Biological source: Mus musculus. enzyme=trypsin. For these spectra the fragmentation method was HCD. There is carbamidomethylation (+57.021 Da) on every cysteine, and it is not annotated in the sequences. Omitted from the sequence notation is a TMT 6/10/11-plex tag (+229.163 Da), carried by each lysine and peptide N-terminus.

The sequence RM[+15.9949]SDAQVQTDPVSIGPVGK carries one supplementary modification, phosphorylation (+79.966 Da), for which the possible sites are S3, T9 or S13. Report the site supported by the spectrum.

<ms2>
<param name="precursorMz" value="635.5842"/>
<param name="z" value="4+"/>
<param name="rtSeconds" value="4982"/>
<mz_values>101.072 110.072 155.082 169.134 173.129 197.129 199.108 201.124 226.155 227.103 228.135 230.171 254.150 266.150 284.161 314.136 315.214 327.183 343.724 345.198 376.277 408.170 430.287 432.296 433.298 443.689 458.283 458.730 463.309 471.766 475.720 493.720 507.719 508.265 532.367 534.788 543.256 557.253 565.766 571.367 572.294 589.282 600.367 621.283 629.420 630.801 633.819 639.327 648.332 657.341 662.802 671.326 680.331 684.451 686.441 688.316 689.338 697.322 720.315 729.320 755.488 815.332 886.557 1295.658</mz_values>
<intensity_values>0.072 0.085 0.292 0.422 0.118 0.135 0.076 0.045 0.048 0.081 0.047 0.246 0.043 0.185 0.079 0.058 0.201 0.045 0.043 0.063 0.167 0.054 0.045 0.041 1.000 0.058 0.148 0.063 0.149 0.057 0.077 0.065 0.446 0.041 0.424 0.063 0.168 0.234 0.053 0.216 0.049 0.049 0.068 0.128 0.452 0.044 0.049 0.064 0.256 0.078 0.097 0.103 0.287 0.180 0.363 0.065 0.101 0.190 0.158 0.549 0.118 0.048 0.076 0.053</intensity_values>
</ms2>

The site is S3, and the peptide is written RM[+15.9949]S[+79.9663]DAQVQTDPVSIGPVGK. b6^2+ at 507.719, b7^2+ at 557.253 and b8^2+ at 621.283: consistent with S3, not with T9. Ion(s) b6^2+ at 507.719, b7^2+ at 557.253 and b10^2+ at 729.320: match for S3, no match for S13.

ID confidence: confident
Fragment assignments: y1 (376.28), y2 (433.30), y3 (532.37), y4 (629.42), y4^2+ (315.21), y5 (686.44), y5^2+ (343.72), y7 (886.56), b4 (815.33), b4^2+ (408.17), b5^2+ (443.69), b6^2+ (507.72), b7^2+ (557.25), b8^2+ (621.28), b10^2+ (729.32), b6-98^2+ (458.73), b7-98^2+ (508.27), b8-98^2+ (572.29), b9-18^2+ (662.80), b10-98^2+ (680.33), b10-18^2+ (720.32), internal GP (155.08), internal PV-28 (169.13), internal SI-28 (173.13), internal PV (197.13), internal SI (201.12), internal QV (228.14), internal GPV (254.15), internal PVS-18 (266.15), internal PVS (284.16), internal TDP (314.14), imm. Q (101.07), tag ion (230.17)